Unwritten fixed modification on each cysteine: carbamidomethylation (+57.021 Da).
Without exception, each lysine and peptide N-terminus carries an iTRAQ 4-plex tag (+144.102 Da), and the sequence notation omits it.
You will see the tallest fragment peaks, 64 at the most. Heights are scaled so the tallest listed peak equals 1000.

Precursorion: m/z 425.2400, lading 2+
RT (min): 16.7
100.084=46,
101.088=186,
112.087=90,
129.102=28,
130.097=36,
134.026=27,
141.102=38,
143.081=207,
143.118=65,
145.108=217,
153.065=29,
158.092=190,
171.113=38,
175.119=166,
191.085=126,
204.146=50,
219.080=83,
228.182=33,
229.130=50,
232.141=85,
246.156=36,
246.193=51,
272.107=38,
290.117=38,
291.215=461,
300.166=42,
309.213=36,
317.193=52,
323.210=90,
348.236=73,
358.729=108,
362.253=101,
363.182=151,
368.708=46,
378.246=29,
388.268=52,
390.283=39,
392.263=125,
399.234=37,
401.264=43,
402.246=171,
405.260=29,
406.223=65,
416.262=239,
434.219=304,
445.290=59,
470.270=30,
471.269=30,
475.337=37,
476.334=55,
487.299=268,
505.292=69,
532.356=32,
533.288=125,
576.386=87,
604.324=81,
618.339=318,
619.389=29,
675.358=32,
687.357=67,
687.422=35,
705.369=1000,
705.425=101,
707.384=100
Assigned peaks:
618.34: y6
434.22: b3
487.30: y5
416.26: y4
145.11: whole tag
158.09: y1-NH3
175.12: y1
363.18: b2
533.29: b4
112.09: imm. R-NH3
232.14: b1
604.32: b5
505.29: a4
406.22: a3
317.19: y3
229.13: y2-NH3
204.15: a1
300.17: y3-NH3
399.23: y4-NH3
246.16: y2
675.36: b6
470.27: y5-NH3
Candidates, best first:
  SMAVAAR | 0.99
PTMs: only the fixed ones; Molecular formula: C32[13C]3H64N11[15N]O10S; Theoretical neutral mass: 848.4660 Da; Precursor mass error: -0.7 ppm; Bonds covered: 6 of 6

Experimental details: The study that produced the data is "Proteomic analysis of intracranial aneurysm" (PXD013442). The biological source of the sample is Homo sapiens. The sample: material: brain vessel tissue; groups in itraq mix: control and three intracranial aneurysm subgroups (pooled). For digestion, trypsin was used. Acquisition details: instrument LTQ Orbitrap, fragmentation HCD.